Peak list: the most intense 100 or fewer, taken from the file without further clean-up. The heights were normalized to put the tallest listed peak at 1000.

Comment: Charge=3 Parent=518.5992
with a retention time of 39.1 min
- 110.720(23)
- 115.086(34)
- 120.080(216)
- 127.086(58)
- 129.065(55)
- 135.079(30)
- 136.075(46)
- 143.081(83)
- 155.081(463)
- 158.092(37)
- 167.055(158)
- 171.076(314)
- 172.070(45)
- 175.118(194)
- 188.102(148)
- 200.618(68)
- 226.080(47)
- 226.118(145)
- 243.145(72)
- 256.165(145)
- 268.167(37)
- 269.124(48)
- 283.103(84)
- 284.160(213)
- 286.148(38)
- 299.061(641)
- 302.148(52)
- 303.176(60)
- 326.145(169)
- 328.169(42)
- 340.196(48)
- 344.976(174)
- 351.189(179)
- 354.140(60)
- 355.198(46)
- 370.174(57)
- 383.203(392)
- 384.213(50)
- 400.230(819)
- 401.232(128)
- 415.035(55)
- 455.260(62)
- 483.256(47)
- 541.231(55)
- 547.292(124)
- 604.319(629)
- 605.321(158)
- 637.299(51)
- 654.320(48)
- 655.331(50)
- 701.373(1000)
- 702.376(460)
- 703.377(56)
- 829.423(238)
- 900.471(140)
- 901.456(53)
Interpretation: GANGAP[+15.9949]GIAGAPGFPGAR, likely, 70%; alternatively none of these, unlikely, 30%
Explained peaks: 701.373 y7; 400.230 y4; 604.319 y6; 155.081 int(PG); 702.376 y7 isotope; 383.203 y4-NH3; 171.076 int(P[+15.9949]G); 829.423 y9; 120.080 imm. F; 284.160 int(P[+15.9949]GI); 175.118 y1; 351.189 y7++; 605.321 y6 isotope; 226.118 int(GAP); 900.471 y10; 401.232 y4 isotope; 547.292 y5; 283.103 b4-NH3; 143.081 int(P[+15.9949]G-CO); 200.618 y4++; 354.140 b5-NH3; 303.176 y3; 127.086 int(PG-CO); 703.377 y7 2nd isotope; 541.231 b7; 129.065 b2; 302.148 int(PGF); 637.299 b8-NH3; 654.320 b8; 483.256 int(P[+15.9949]GIAGA); 226.080 b3-NH3; 355.198 int(AP[+15.9949]GI); 172.070 int(NG); 286.148 y3-NH3; 158.092 y1-NH3

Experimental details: The material is from Homo sapiens. Recorded for this sample: material: skin, hip; extract: insoluble ECM fraction (CNBr digest). The digesting enzyme was trypsin. Mass spectrometer used: LTQ Orbitrap Velos.